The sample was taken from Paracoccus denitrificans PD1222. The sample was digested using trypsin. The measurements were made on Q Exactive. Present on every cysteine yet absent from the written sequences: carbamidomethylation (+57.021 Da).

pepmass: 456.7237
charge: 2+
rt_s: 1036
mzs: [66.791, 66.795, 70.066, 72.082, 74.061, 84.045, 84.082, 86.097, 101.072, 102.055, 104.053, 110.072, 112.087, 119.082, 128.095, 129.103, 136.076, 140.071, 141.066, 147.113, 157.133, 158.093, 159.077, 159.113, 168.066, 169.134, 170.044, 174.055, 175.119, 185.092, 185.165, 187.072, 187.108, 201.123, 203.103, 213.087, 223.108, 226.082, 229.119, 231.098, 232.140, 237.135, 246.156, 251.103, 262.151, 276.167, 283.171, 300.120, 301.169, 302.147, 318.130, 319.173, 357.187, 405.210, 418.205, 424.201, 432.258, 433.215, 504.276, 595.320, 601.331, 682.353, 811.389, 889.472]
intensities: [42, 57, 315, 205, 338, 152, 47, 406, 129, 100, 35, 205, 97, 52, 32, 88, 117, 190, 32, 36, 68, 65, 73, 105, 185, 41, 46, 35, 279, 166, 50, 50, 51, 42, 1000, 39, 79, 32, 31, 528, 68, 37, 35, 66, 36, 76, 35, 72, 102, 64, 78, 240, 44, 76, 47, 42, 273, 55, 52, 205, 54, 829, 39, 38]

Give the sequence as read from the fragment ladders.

The precursor, m/z 456.7237 with charge state 2+, has neutral mass 911.433 Da.

y ladder from the C-terminus, baseline water + proton = 19.018:
y1 175.119: +156.101 = R
y2 232.140: +57.021 = G
y3 319.173: +87.033 = S
y4 432.258: +113.085 = L/I
y5 595.320: +163.062 = Y
y6 682.353: +87.033 = S
y7 811.389: +129.036 = E
What remains between the final y ion and the whole peptide (MH+)? 101.05 = T

Take a proton (1.007) as the start and read the b series from the N-terminus:
b2 231.098: +230.091 = a gap, perhaps E + T, or M + V
b3 318.130: +87.032 = S

TESYISGR matches; calculated mass 911.435 Da. Telling L from I takes more than these masses.

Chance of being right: 0.99
Fragment matches: a1 (74.061) | E-H2O immonium (84.045) | L/I immonium (86.097) | E immonium (102.055) | R-NH3 immonium (112.087) | Y immonium (136.076) | y1-NH3 (158.093) | y1 (175.119) | internal IS (201.123) | a2 (203.103) | b2-H2O (213.087) | internal SY-CO (223.108) | b2 (231.098) | y2 (232.140) | internal SY (251.103) | b3-H2O (300.120) | y3-NH3 (302.147) | b3 (318.130) | y3 (319.173) | y4 (432.258) | y5 (595.320) | y6 (682.353) | y7 (811.389)